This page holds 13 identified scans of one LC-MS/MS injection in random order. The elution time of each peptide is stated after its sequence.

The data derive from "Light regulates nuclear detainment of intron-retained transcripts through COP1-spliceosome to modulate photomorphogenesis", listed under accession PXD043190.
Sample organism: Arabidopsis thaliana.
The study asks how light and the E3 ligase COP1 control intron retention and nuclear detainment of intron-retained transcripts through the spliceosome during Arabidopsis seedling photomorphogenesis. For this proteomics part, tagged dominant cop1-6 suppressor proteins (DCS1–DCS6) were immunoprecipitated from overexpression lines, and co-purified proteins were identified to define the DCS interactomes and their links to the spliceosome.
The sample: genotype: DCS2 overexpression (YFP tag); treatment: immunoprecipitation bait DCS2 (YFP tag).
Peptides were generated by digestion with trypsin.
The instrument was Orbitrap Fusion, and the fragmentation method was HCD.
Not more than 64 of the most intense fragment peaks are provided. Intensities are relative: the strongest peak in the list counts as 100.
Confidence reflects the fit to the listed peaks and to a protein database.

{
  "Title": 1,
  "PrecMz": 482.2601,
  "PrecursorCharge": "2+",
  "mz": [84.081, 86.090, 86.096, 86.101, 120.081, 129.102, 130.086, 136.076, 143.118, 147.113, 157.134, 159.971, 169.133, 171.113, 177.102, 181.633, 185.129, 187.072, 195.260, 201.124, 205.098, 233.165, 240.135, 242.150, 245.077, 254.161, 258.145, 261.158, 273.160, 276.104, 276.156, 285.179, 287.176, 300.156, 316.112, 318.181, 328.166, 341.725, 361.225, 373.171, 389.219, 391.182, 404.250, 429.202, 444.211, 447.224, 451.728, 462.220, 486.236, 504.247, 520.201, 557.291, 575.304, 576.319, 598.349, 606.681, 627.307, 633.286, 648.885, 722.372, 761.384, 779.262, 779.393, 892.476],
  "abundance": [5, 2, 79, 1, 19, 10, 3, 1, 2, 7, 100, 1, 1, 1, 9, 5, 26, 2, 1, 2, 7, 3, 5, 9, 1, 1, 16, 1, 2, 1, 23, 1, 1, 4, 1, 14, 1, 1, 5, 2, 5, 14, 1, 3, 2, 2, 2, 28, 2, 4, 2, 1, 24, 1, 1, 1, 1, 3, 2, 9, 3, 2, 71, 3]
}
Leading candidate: ALGFIADEK (0.99)
Fragment assignments: 147.11 = y1 | 276.16 = y2 | 391.18 = y3 | 462.22 = y4 | 575.30 = y5 | 722.37 = y6 | 779.39 = y7 | 892.48 = y8 | 185.13 = b2 | 242.15 = b3 | 389.22 = b4 | 129.10 = y1-H2O | 130.09 = y1-NH3 | 258.15 = y2-H2O | 373.17 = y3-H2O | 444.21 = y4-H2O | 557.29 = y5-H2O | 761.38 = y7-H2O | 157.13 = a2 | 361.23 = a4 | 143.12 = internal LG-CO | 171.11 = internal LG | 177.10 = internal GF-CO | 187.07 = internal AD | 205.10 = internal GF | 233.17 = internal FI-CO | 245.08 = internal DE | 261.16 = internal FI | 300.16 = internal IAD | 316.11 = internal ADE | 318.18 = internal LGF | 447.22 = internal FIAD | 84.08 = immonium K-NH3 | 86.10 = immonium L/I | 120.08 = immonium F
RT (min): 53.7

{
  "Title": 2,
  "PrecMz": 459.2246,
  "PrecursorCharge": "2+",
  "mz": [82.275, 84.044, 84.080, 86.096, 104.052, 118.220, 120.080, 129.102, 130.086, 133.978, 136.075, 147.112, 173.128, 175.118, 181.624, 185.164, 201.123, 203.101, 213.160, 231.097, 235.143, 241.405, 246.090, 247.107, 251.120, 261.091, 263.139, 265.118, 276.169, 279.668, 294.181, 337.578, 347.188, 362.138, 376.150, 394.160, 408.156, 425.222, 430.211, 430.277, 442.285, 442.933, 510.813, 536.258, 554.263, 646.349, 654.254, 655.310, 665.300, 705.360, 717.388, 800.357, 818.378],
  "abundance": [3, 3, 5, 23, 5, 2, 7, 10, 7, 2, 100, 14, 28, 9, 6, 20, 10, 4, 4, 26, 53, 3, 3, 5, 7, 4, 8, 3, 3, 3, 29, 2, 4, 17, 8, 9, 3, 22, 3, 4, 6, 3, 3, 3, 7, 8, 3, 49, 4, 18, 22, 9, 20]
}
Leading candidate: VYTEMFK (0.99)
Fragment assignments: 147.11 = y1 | 294.18 = y2 | 425.22 = y3 | 554.26 = y4 | 655.31 = y5 | 818.38 = y6 | 263.14 = b2 | 129.10 = y1-H2O | 130.09 = y1-NH3 | 276.17 = y2-H2O | 536.26 = y4-H2O | 800.36 = y6-H2O | 235.14 = a2 | 203.10 = internal TE-CO | 231.10 = internal TE | 247.11 = internal YT-H2O | 261.09 = internal EM | 265.12 = internal YT | 362.14 = internal TEM | 376.15 = internal YTE-H2O | 394.16 = internal YTE | 408.16 = internal EMF | 84.04 = immonium E-H2O | 84.08 = immonium K-NH3 | 104.05 = immonium M | 120.08 = immonium F | 136.08 = immonium Y
RT (min): 46.7

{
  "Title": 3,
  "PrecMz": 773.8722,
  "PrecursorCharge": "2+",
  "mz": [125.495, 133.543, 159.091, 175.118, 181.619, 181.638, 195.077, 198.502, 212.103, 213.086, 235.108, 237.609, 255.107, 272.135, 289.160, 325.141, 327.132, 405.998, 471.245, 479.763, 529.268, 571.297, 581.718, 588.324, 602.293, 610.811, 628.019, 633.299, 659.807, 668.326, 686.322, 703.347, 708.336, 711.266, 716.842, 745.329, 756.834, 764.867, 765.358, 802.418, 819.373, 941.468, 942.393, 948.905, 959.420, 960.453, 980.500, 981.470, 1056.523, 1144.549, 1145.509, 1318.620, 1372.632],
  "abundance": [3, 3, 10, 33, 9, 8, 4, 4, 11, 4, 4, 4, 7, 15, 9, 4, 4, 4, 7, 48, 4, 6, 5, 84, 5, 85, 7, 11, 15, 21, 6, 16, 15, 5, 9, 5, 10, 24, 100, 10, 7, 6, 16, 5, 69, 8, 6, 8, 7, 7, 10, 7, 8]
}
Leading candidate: NPDFDRVDWINR (0.99)
Fragment assignments: 175.12 = y1 | 289.16 = y2 | 588.32 = y4 | 703.35 = y5 | 802.42 = y6 | 479.76 = y7++ | 610.81 = y9++ | 668.33 = y10++ | 716.84 = y11++ | 212.10 = b2 | 327.13 = b3 | 745.33 = b6 | 959.42 = b8 | 1145.51 = b9 | 1372.63 = b11 | 272.14 = y2-NH3 | 571.30 = y4-NH3 | 686.32 = y5-NH3 | 471.25 = y7-NH3++ | 1056.52 = y8-NH3 | 602.29 = y9-NH3++ | 1318.62 = y10-NH3 | 659.81 = y10-NH3++ | 708.34 = y11-NH3++ | 195.08 = b2-NH3 | 942.39 = b8-NH3 | 764.87 = p-H2O++ | 765.36 = p-NH3++ | 213.09 = internal PD | 159.09 = immonium W
RT (min): 71.1

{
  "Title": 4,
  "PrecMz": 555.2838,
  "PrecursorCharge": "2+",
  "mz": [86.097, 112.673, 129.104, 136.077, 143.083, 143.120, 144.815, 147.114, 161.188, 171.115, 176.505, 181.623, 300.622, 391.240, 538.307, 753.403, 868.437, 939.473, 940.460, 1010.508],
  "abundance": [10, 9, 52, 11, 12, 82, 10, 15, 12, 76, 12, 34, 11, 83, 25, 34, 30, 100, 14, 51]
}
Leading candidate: VAADSQFPFK (0.99)
Fragment assignments: 147.11 = y1 | 391.24 = y3 | 538.31 = y4 | 753.40 = y6 | 868.44 = y7 | 939.47 = y8 | 1010.51 = y9 | 171.12 = b2 | 129.10 = y1-H2O | 143.12 = a2 | 143.08 = internal AA
RT (min): 59.0

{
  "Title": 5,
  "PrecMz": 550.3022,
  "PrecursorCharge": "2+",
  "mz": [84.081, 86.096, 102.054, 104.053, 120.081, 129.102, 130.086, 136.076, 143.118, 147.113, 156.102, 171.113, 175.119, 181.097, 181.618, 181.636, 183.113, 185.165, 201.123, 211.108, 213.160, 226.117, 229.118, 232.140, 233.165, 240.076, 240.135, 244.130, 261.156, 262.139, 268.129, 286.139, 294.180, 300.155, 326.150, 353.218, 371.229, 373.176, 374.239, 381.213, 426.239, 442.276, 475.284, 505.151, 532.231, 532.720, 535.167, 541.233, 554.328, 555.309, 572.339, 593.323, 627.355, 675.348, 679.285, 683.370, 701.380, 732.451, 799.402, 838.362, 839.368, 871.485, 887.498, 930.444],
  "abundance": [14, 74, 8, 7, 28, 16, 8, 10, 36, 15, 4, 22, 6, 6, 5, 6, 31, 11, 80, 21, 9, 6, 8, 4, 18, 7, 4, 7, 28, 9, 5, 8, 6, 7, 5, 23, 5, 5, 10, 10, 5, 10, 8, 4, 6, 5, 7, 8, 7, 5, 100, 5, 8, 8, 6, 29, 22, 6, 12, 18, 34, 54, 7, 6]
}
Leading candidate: EVGLEPTINK (0.99)
Fragment assignments: 147.11 = y1 | 261.16 = y2 | 374.24 = y3 | 475.28 = y4 | 572.34 = y5 | 701.38 = y6 | 871.49 = y8 | 229.12 = b2 | 286.14 = b3 | 129.10 = y1-H2O | 130.09 = y1-NH3 | 244.13 = y2-NH3 | 554.33 = y5-H2O | 555.31 = y5-NH3 | 683.37 = y6-H2O | 211.11 = b2-H2O | 268.13 = b3-H2O | 381.21 = b4-H2O | 102.05 = a1 | 201.12 = a2 | 143.12 = internal GL-CO | 171.11 = internal GL | 300.16 = internal GLE | 84.08 = immonium K-NH3 | 86.10 = immonium L/I
RT (min): 44.6

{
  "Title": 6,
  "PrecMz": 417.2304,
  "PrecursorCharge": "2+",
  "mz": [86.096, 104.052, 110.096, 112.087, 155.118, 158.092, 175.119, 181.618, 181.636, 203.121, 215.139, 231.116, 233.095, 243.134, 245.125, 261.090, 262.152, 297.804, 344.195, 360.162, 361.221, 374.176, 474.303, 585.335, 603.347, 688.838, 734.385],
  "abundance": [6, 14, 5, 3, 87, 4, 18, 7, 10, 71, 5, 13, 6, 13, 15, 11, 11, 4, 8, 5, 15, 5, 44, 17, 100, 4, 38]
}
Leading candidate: VMELVSR (0.99)
Fragment assignments: 175.12 = y1 | 262.15 = y2 | 361.22 = y3 | 474.30 = y4 | 603.35 = y5 | 734.39 = y6 | 231.12 = b2 | 360.16 = b3 | 158.09 = y1-NH3 | 245.13 = y2-NH3 | 344.20 = y3-NH3 | 585.34 = y5-H2O | 203.12 = a2 | 215.14 = internal EL-CO | 233.10 = internal ME-CO | 243.13 = internal EL | 261.09 = internal ME | 374.18 = internal MEL | 86.10 = immonium L/I | 104.05 = immonium M | 112.09 = immonium R-NH3
RT (min): 37.9

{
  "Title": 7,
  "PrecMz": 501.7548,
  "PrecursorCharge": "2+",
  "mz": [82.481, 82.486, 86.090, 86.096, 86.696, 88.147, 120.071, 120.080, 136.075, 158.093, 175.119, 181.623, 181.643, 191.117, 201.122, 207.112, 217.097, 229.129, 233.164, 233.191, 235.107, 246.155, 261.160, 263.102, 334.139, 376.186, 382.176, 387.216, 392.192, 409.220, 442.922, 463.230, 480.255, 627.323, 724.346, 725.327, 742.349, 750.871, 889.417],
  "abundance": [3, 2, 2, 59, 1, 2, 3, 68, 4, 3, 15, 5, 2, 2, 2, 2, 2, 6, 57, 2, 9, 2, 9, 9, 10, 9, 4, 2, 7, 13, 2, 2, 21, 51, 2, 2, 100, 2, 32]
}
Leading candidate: LFDFAYAR (0.99)
Fragment assignments: 175.12 = y1 | 246.16 = y2 | 409.22 = y3 | 480.26 = y4 | 627.32 = y5 | 742.35 = y6 | 889.42 = y7 | 261.16 = b2 | 376.19 = b3 | 158.09 = y1-NH3 | 229.13 = y2-NH3 | 392.19 = y3-NH3 | 463.23 = y4-NH3 | 724.35 = y6-H2O | 725.33 = y6-NH3 | 233.16 = a2 | 207.11 = internal AY-CO | 235.11 = internal AY | 263.10 = internal FD | 334.14 = internal DFA | 382.18 = internal FAY | 86.10 = immonium L/I | 120.08 = immonium F | 136.08 = immonium Y
RT (min): 80.6

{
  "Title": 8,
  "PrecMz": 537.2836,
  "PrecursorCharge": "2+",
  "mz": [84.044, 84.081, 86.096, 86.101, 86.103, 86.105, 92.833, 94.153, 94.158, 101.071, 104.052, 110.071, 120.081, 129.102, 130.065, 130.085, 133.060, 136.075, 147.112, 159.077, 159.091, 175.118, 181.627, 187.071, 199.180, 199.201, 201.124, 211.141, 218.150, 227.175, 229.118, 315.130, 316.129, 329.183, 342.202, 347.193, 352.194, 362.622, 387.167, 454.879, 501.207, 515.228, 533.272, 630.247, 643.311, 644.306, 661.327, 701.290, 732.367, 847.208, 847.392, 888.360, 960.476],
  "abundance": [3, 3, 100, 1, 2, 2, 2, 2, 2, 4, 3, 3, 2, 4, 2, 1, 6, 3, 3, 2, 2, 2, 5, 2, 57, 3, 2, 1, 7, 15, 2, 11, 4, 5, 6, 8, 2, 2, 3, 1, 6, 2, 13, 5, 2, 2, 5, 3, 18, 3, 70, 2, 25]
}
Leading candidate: ILDAQWEAK (0.99)
Fragment assignments: 147.11 = y1 | 218.15 = y2 | 347.19 = y3 | 533.27 = y4 | 661.33 = y5 | 732.37 = y6 | 847.39 = y7 | 960.48 = y8 | 227.18 = b2 | 342.20 = b3 | 129.10 = y1-H2O | 130.09 = y1-NH3 | 201.12 = y2-NH3 | 329.18 = y3-H2O | 644.31 = y5-NH3 | 199.18 = a2 | 159.08 = internal DA-CO | 187.07 = internal DA | 229.12 = internal LD | 315.13 = internal DAQ | 316.13 = internal WE | 387.17 = internal WEA | 501.21 = internal DAQW | 515.23 = internal AQWE | 84.04 = immonium E-H2O | 84.08 = immonium K-NH3 | 86.10 = immonium L/I | 101.07 = immonium Q | 159.09 = immonium W
RT (min): 51.7

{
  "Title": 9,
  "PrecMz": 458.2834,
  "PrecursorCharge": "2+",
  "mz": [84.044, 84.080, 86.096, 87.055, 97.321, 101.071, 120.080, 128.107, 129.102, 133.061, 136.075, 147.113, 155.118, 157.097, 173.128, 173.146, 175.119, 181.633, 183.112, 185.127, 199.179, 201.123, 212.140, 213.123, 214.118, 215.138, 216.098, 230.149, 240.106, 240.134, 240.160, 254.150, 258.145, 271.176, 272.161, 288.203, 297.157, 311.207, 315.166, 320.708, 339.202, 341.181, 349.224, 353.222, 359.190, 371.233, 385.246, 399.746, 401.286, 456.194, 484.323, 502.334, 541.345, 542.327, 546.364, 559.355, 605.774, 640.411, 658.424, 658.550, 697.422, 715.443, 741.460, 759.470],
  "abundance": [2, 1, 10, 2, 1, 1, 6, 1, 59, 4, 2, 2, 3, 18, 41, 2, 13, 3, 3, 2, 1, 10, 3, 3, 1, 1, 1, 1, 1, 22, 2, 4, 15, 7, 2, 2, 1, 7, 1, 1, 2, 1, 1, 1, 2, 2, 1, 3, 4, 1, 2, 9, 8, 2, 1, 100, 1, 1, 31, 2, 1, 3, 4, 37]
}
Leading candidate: GVTVGTIIR (0.99)
Fragment assignments: 175.12 = y1 | 288.20 = y2 | 401.29 = y3 | 502.33 = y4 | 559.36 = y5 | 658.42 = y6 | 759.47 = y7 | 157.10 = b2 | 258.15 = b3 | 271.18 = y2-NH3 | 484.32 = y4-H2O | 541.35 = y5-H2O | 542.33 = y5-NH3 | 640.41 = y6-H2O | 320.71 = y6-H2O++ | 371.23 = y7-H2O++ | 240.13 = b3-H2O | 339.20 = b4-H2O | 129.10 = a2 | 230.15 = a3 | 173.13 = internal VT-CO | 183.11 = internal VT-H2O | 201.12 = internal VT | 215.14 = internal TI | 254.15 = internal GTI-H2O | 272.16 = internal GTI | 359.19 = internal TVGT | 385.25 = internal GTII | 86.10 = immonium L/I
RT (min): 53.8

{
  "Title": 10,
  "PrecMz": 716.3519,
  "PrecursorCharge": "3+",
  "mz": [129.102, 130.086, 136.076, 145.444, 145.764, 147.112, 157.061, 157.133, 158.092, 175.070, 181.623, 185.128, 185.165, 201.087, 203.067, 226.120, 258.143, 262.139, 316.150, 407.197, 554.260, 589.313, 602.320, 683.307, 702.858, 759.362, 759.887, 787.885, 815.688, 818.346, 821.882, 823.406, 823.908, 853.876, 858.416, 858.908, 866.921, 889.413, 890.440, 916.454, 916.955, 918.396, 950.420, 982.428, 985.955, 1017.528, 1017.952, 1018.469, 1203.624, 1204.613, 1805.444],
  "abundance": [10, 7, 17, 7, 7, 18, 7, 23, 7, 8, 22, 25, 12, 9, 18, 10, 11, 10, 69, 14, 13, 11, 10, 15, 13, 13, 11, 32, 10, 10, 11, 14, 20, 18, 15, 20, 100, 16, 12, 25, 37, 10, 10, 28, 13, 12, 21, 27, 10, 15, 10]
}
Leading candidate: SDLVSAGNAESVKDDLNGLDK (0.99)
Fragment assignments: 147.11 = y1 | 262.14 = y2 | 1017.53 = y9 | 1203.62 = y11 | 602.32 = y11++ | 787.89 = y15++ | 823.41 = y16++ | 866.92 = y17++ | 916.45 = y18++ | 203.07 = b2 | 316.15 = b3 | 858.42 = b17++ | 129.10 = y1-H2O | 130.09 = y1-NH3 | 175.07 = a2 | 201.09 = internal AE | 258.14 = internal VSA | 823.91 = y16++ M+1 | 916.96 = y18++ M+1
RT (min): 78.2

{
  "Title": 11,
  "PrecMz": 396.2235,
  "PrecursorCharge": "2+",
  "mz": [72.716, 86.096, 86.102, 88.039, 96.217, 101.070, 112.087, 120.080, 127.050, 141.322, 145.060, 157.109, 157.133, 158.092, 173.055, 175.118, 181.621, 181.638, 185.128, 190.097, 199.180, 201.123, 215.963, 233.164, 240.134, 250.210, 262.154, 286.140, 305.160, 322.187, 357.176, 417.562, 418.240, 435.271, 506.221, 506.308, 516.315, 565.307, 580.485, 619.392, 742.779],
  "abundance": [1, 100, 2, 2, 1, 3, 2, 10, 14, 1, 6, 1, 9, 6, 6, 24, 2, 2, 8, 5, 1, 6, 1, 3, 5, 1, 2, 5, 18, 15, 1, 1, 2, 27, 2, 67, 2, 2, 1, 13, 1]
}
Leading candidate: GDIAIFR (0.99)
Fragment assignments: 175.12 = y1 | 322.19 = y2 | 435.27 = y3 | 506.31 = y4 | 619.39 = y5 | 173.06 = b2 | 286.14 = b3 | 357.18 = b4 | 157.11 = y1-H2O | 158.09 = y1-NH3 | 305.16 = y2-NH3 | 418.24 = y3-NH3 | 145.06 = a2 | 157.13 = internal IA-CO | 185.13 = internal IA | 86.10 = immonium L/I | 88.04 = immonium D | 112.09 = immonium R-NH3 | 120.08 = immonium F
RT (min): 55.3

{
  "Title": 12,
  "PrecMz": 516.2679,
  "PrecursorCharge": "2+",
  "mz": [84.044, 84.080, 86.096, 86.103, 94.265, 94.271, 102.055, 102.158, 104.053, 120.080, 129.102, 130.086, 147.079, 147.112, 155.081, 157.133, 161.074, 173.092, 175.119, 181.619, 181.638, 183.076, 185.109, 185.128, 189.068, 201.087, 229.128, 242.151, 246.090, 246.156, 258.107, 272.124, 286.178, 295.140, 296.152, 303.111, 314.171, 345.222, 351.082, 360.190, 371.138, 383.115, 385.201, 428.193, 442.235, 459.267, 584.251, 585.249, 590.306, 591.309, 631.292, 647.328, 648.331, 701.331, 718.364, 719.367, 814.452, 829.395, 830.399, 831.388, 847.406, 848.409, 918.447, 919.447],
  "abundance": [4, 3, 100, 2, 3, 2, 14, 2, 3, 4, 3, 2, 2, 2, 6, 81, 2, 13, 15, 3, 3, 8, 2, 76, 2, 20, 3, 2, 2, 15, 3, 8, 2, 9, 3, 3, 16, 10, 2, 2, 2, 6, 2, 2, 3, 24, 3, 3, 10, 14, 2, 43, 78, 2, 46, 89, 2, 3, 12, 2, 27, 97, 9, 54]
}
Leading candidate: LAEAGMNVAR (0.99)
Fragment assignments: 175.12 = y1 | 246.16 = y2 | 345.22 = y3 | 459.27 = y4 | 590.31 = y5 | 647.33 = y6 | 718.36 = y7 | 847.41 = y8 | 918.45 = y9 | 185.13 = b2 | 314.17 = b3 | 229.13 = y2-NH3 | 829.40 = y8-H2O | 157.13 = a2 | 286.18 = a3 | 161.07 = internal GM-CO | 173.09 = internal AE-CO | 183.08 = internal AE-H2O | 189.07 = internal GM | 201.09 = internal AE | 246.09 = internal MN | 258.11 = internal EAG | 272.12 = internal AEA | 303.11 = internal GMN | 84.04 = immonium E-H2O | 86.10 = immonium L/I | 102.06 = immonium E | 104.05 = immonium M
RT (min): 33.6

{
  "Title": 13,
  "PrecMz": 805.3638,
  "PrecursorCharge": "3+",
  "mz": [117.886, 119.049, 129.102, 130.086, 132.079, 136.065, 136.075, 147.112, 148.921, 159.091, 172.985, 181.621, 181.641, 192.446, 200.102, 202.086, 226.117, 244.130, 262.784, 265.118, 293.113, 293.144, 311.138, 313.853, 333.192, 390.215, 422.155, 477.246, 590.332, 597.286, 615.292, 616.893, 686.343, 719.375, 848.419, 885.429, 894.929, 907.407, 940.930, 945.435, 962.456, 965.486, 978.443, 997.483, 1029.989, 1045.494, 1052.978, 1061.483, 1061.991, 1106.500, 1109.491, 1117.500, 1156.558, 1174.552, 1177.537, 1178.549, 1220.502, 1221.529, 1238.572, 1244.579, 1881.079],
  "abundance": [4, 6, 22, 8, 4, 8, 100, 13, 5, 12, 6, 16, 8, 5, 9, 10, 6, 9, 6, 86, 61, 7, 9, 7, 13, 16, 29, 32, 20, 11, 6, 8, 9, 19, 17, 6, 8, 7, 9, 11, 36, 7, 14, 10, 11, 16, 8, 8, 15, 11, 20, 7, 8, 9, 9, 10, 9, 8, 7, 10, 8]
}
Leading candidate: YEELDKEAQAQM[Oxidation]NEELSGWK (0.99)
Fragment assignments: 147.11 = y1 | 333.19 = y2 | 390.22 = y3 | 477.25 = y4 | 590.33 = y5 | 719.38 = y6 | 848.42 = y7 | 962.46 = y8 | 1109.49 = y9 | 1061.48 = y18++ | 293.11 = b2 | 422.16 = b3 | 907.41 = b7 | 978.44 = b8 | 1106.50 = b9 | 1177.54 = b10 | 129.10 = y1-H2O | 130.09 = y1-NH3 | 945.44 = y8-NH3 | 1045.49 = y9-CH4SO | 1052.98 = y18-NH3++ | 1117.50 = y19-NH3++ | 265.12 = a2 | 200.10 = internal AQ | 244.13 = internal DK | 136.08 = immonium Y | 159.09 = immonium W | 1061.99 = y18++ M+1 | 1178.55 = b10 M+1
RT (min): 67.6